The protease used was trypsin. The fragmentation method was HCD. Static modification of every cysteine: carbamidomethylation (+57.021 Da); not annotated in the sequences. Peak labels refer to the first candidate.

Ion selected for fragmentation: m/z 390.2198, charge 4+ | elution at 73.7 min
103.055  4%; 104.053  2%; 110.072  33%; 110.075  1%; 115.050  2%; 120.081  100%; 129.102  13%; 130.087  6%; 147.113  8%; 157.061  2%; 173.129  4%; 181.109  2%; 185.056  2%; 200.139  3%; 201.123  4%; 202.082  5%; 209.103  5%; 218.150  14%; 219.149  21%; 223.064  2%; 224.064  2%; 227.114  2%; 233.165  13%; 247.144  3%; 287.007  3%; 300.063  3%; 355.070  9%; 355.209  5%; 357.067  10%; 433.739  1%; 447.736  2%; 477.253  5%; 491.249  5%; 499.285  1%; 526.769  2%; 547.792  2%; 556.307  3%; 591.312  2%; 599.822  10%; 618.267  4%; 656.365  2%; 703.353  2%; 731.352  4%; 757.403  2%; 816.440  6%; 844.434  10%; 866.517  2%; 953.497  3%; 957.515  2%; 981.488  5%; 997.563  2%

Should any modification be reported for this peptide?
No.

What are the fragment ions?
147.113 = y1 +K; 218.150 = y2 +A; 355.209 = y3 +H; 866.517 = y7; 997.563 = y8 +M; 499.285 = y8^2; 556.307 = y9^2 +N; 599.822 = y10^2 +S; 656.365 = y11^2 +L; 247.144 = b2 +VF; 129.102 = y1-H2O; 130.087 = y1-NH3; 200.139 = y2-H2O; 201.123 = y2-NH3; 547.792 = y9-NH3^2; 591.312 = y10-NH3^2; 219.149 = a2; 181.109 = int. HA-CO; 202.082 = int. SN; 209.103 = int. HA; 104.053 = Imm-M; 110.072 = Imm-H; 120.081 = Imm-F

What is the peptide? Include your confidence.
VFLSNMERLLHAK (high)